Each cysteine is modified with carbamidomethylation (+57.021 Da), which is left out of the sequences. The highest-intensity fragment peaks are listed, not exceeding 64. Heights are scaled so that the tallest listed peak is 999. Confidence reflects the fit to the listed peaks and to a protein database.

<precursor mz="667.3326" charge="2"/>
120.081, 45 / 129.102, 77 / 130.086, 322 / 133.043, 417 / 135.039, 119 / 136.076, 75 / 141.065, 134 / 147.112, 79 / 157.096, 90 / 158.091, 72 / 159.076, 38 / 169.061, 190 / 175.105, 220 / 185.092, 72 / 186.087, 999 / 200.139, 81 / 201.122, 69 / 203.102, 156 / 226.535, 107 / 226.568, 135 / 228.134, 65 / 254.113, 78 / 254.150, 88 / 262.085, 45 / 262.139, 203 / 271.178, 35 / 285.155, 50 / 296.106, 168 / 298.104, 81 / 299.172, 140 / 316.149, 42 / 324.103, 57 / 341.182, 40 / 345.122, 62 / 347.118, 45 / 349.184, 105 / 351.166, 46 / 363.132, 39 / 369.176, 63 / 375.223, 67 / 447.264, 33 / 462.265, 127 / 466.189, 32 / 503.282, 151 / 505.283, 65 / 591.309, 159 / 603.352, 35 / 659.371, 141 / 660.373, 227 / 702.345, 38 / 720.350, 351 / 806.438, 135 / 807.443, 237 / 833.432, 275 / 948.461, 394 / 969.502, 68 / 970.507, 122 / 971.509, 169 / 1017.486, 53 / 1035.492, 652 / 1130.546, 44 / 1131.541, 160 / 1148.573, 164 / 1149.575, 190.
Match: ANLSDIEELSSR, 0.99
Mods: none; Molecular formula: C54H92N16O23; Monoisotopic mass: 1332.6521 Da; Precursor mass error: -1.1 ppm; Bonds covered: 8 of 11; Residues the ladder does not order: A1-N2, S10-R12
Marked peaks: b2 (186.087), y9 (1035.492), y8 (948.461), y6 (720.350), y7 (833.432), b2-17 (169.061), y10 isotope (1149.575), y10 (1148.573), y10-17 (1131.541), y5 (591.309), b3 (299.172), y4 (462.265), y3 (349.184), internal NL-28 (200.139), a2 (158.091), internal LS (201.122), internal NL (228.134), b4-17 (369.176), y9-18 (1017.486), internal LSD (316.149), y6-18 (702.345), a3 (271.178)
Probably co-isolated: TTCYFGVGAIDK (2+, m/z 666.32): y1 (147.112), b2 (203.102), y2 (262.139), b3 (363.132), y3 (375.223), y5 (503.282), y7 (659.371), y8 (806.438), y9 (969.502)

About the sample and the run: Species sampled: Fervidobacterium pennivorans DSM 9078. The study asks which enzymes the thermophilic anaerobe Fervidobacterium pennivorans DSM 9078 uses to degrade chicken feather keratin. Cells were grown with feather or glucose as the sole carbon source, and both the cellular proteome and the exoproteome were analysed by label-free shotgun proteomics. Conditions of this sample: strain: DSM 9078; genome: CP003260. Enzyme: trypsin. The instrument in this experiment was Orbitrap Exploris 480.